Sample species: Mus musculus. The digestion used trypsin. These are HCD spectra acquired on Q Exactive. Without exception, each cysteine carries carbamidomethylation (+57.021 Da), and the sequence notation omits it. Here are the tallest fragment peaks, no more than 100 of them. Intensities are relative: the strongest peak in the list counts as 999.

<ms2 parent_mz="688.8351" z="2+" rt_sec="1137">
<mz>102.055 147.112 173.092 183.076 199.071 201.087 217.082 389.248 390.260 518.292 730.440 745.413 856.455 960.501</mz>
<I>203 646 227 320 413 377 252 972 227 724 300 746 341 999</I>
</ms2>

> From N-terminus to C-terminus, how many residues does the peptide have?
Its length is 11 residues.

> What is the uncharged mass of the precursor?
1375.656 Da, which is the difference m/z − 1.00728 multiplied by 2.

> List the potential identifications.
EASESQNLEK(gg)K
Confidence in the match: high, 95%

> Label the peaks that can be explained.
102.06 -> a1; 147.11 -> y1; 173.09 -> a2; 183.08 -> b2-H2O; 199.07 -> int SE-H2O; 201.09 -> b2; 217.08 -> int SE; 389.25 -> y2; 518.29 -> y3; 745.41 -> y5; 856.46 -> y6-NH3; 960.50 -> y7

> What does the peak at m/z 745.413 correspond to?
m/z 745.413 is identified as y5, representing the last 5 residues (NLEKK), charge 1+.

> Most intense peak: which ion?
The ion y7 gives the peak at m/z 960.501; it corresponds to the last 7 residues (SQNLEKK), charge 1+.

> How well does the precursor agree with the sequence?
m/z calculated: 688.8362. Resulting error: -1.7 ppm.